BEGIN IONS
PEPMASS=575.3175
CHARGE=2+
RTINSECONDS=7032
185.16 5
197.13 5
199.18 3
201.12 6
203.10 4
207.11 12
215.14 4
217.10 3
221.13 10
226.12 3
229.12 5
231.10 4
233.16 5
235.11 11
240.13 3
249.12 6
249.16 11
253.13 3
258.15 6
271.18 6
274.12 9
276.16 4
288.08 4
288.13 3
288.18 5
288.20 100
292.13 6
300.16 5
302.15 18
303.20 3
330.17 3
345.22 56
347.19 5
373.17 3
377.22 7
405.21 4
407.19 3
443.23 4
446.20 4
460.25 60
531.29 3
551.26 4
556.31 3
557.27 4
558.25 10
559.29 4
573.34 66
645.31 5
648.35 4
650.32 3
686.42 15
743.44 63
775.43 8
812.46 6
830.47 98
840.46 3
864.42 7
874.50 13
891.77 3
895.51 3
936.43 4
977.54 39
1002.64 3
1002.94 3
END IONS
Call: ATFSGIIN(deam)GLR
Reliability: 99%
Runners-up: none in contention
Modifications: deamidation on N8; Chemical formula: C51H84N14O16; Error: +1.3 ppm; Share of listed intensity explained: 79%; Cleavages seen: 8 of 10; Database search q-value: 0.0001; Protein: Citrate lyase, subunit1 (CT1089, Q8KDG1)
Peak labels:
y2	288.20
y3	345.22
y4	460.25
y5	573.34
y6	686.42
y7	743.44
y8	830.47
y9	977.54
b4	407.19
y2-17	271.18
y4-17	443.23
y5-17	556.31
y8-18	812.46
y10-17^2	531.29
b3-18	302.15
b5-18	446.20
b6-18	559.29
IN(deam)-28 internal	201.12
FS-28 internal	207.11
FS-18 internal	217.10
TF-28 internal	221.13
IN(deam) internal	229.12
FS internal	235.11
SGI-18 internal	240.13
TF internal	249.12
SGI internal	258.15
FSG-18 internal	274.12
FSG internal	292.13
FSGI internal	405.21

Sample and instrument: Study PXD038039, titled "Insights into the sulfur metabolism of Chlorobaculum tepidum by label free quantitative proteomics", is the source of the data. This one is from Chlorobaculum tepidum TLS. Experimental condition: material: whole cell lysate; time: 40 hours post incubation. The digesting enzyme was trypsin. Fragmentation was carried out by HCD.